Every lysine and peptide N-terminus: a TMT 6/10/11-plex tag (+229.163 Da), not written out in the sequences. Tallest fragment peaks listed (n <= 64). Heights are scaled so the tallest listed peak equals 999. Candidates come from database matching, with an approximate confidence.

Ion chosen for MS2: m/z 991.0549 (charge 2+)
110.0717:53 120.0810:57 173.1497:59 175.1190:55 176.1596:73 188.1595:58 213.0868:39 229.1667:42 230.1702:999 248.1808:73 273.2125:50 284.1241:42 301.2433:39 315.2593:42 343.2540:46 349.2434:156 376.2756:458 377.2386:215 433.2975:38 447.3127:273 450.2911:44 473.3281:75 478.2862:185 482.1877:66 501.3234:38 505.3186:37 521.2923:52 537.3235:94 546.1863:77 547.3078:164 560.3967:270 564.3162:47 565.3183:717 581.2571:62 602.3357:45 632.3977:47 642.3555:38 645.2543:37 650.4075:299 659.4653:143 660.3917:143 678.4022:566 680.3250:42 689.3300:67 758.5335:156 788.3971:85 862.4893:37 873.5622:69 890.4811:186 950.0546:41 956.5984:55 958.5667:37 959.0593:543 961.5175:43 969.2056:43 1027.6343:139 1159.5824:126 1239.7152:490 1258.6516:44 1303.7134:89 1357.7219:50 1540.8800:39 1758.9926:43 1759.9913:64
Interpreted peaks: whole tag at 230.17, b3 at 565.32, b4 at 678.40, precursor-CH4SO++ at 959.06, y10-CH4SO at 1239.72, y1 at 376.28, a4 at 650.41, y2 at 447.31, y3 at 560.40, b1 at 377.24, b6 at 890.48, b2 at 478.29, b3-H2O at 547.31, a1 at 349.24, y5 at 758.53, y4 at 659.47, b4-H2O at 660.39, y8-CH4SO at 1027.63, b9-CH4SO at 1159.58, a3 at 537.32, y10 at 1303.71, int PDAM(+15.99)D at 546.19, y6 at 873.56, Imm-F at 120.08, y7-CH4SO at 956.60, b11-CH4SO at 1357.72, a2 at 450.29, b10-CH4SO at 1258.65, b7 at 961.52, int PDA at 284.12, int PD at 213.09, y13-CH4SO at 1540.88, int PDAM(+15.99)DV at 645.25, a6 at 862.49
Hits:
1. FTSIPDAM(+15.99)DVVLAK, probability 0.99
Modifications: oxidation on M8
Molecular formula: C84[13C]8H151N17[15N]2O26S
Mass error: -2.8 ppm
Bond coverage: 12 of 13
Source protein: Nebulin (NEB, F6U1P4)
Location: 2452-2465
Species: Equus caballus
Precursor neutral mass: 1980.095 Da

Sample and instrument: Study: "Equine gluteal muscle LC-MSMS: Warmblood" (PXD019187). organism=Equus caballus. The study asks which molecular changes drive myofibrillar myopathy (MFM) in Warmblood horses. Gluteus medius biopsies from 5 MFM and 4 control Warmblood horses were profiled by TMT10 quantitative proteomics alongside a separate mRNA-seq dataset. Conditions of this sample: strain: Warmblood; material: gluteus medius muscle; mixed groups: myofibrillar myopathy and control horses in one TMT10 set; extract: RIPA buffer protein extract, tryptic peptides. Proteins were digested with trypsin. The data come from Q Exactive HF.